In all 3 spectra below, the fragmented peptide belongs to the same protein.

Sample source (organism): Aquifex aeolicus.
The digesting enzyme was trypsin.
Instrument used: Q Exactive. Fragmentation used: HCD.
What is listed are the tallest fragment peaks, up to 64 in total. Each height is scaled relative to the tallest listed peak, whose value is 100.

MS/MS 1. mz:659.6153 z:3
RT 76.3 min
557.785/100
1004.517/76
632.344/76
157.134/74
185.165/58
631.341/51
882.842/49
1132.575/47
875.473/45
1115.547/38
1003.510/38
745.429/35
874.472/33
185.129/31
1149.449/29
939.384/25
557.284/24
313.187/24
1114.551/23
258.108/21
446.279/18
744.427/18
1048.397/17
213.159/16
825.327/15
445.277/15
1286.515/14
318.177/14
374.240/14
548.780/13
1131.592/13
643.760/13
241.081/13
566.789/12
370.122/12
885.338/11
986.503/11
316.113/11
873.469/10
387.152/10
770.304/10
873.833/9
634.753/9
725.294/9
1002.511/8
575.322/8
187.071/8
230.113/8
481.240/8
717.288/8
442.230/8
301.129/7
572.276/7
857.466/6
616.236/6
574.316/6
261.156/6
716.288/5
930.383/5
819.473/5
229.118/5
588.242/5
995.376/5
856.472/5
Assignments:
261.156 y3 +GGK
318.177 y4 +G
481.240 y5 +Y
770.304 y7 +EC(+57.02)
885.338 y8 +D
1048.397 y9 +Y
1149.449 y10 +T
1286.515 y11 +H
643.760 y11^2+
725.294 y12^2+ +Y
825.327 y14^2+ +AE
882.842 y15^2+ +D
939.384 y16^2+ +L
213.159 b2 +VL
634.753 y11-H2O^2+
716.288 y12-H2O^2+
873.833 y15-H2O^2+
930.383 y16-H2O^2+
185.165 a2
316.113 internal-DAE
First choice: VLDAEYHTYDEC(+57.02)YGGGK - 0.99

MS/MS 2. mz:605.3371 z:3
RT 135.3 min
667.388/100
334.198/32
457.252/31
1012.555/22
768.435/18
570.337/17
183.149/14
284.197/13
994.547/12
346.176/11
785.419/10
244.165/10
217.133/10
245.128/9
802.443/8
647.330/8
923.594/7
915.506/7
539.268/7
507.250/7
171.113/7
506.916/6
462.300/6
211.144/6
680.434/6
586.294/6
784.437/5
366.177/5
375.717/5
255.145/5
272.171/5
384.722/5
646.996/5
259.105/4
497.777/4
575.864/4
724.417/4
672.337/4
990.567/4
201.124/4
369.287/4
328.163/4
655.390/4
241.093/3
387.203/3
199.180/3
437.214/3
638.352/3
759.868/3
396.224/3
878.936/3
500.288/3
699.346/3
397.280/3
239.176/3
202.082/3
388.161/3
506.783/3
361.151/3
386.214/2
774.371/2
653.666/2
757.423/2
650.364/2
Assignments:
272.171 y2 +PR
386.214 y3 +N
457.252 y4 +A
570.337 y5 +I
667.388 y6 +P
334.198 y6^2+
768.435 y7 +T
384.722 y7^2+
915.506 y8 +F
1012.555 y9 +P
506.783 y9^2+
171.113 b2 +LG
284.197 b3 +I
397.280 b4 +I
802.443 b8
255.145 y2-NH3
650.364 y6-NH3
375.717 y7-H2O^2+
994.547 y9-H2O
497.777 y9-H2O^2+
672.337 y12-NH3^2+
638.352 b7-NH3
784.437 b8-H2O
785.419 b8-NH3
369.287 a4
183.149 internal-PI-CO
202.082 internal-NS
211.144 internal-PI
217.133 internal-FP-CO
241.093 internal-GNS-H2O
245.128 internal-FP
259.105 internal-GNS
346.176 internal-PFT
396.224 internal-PIAN
First choice: LGIIGNSFPFTPIANPR - 0.99

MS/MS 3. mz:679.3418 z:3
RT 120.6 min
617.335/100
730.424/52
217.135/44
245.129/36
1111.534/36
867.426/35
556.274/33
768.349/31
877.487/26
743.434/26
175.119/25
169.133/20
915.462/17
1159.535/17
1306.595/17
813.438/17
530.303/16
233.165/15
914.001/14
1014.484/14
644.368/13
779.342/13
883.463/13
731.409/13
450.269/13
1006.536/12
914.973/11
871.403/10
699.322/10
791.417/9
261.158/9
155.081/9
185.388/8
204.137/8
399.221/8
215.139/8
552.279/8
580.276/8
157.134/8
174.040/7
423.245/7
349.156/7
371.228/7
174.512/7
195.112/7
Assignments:
175.119 y1 +R
530.303 y4 +QNI
617.335 y5 +S
730.424 y6 +I
877.487 y7 +F
1006.536 y8 +E
371.228 b3 +IKE
813.438 b7
1159.535 b10 +GC(+57.02)E
580.276 b10^2+
1306.595 b11 +F
768.349 y13-NH3^2+
233.165 internal-FI-CO
261.158 internal-FI
First choice: IKELEEAGC(+57.02)EFISQNIR - 0.99

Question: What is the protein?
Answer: Sulfur oxidation protein SoxB (soxB, O67671).

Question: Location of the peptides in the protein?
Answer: IKELEEAGCEFISQNIR (190-206), LGIIGNSFPFTPIANPR (232-248), VLDAEYHTYDECYGGGK (576-592).

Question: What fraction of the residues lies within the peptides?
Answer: In residues: 51 of 592, or 9%.